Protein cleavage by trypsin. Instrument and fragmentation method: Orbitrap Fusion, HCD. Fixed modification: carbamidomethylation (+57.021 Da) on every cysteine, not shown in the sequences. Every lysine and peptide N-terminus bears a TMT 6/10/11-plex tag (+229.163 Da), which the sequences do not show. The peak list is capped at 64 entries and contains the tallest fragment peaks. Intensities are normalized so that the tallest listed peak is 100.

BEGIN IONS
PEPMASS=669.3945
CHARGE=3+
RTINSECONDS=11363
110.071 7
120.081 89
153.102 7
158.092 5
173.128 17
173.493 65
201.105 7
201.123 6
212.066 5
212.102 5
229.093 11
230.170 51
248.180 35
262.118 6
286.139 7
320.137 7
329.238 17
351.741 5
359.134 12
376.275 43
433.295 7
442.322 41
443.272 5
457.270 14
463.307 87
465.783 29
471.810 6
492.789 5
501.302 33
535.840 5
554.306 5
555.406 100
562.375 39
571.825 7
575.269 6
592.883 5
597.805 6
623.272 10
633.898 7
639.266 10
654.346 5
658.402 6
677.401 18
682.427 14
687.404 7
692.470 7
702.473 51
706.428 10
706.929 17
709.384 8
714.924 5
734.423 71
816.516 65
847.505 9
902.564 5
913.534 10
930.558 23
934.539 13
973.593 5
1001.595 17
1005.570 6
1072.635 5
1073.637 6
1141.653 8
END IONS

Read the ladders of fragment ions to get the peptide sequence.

The precursor's neutral mass is 2005.162 Da, given m/z 669.3945 and charge 3+.

y-ion ladder, read starting at the C-terminus, from H2O plus a proton (19.018):
y1 376.275: +357.257 = K(+229.16)
y2 463.307: +87.032 = S
y3 562.375: +99.068 = V
y4 677.401: +115.026 = D
y5 734.423: +57.022 = G
y6 847.505: +113.082 = L/I
y7 934.539: +87.034 = S
y8 1005.570: +71.031 = A
Mass difference, last y ion to MH+: 1000.60 = an unassigned stretch

b series, read from the N-terminus, beginning at a proton (1.007):
b1 329.238: +328.231 = V with the terminal +229.16
b2 442.322: +113.084 = L/I
b3 555.406: +113.084 = L/I
b4 702.473: +147.067 = F
b5 816.516: +114.043 = N
b6 930.558: +114.042 = N
b7 1001.595: +71.037 = A
b8 1072.635: +71.040 = A

VLLFNNAASLGDVSK is the matched peptide, and its calculated mass is 2005.161 Da. These steps cannot tell L from I.

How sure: 0.99
Fragment annotation:
- Imm-F, 120.081
- int(SL-CO), 173.128
- int(SL), 201.123
- int(NN), 229.093
- whole tag, 230.170
- int(FN), 262.118
- int(LGD), 286.139
- b1, 329.238
- y1, 376.275
- b2, 442.322
- y2, 463.307
- b3, 555.406
- y3, 562.375
- y4, 677.401
- b4, 702.473
- y5, 734.423
- b5, 816.516
- y6, 847.505
- a6, 902.564
- b6-NH3, 913.534
- b6, 930.558
- y7, 934.539
- b7, 1001.595
- y8, 1005.570
- b8, 1072.635
- b8 isotope, 1073.637
- b9-H2O, 1141.653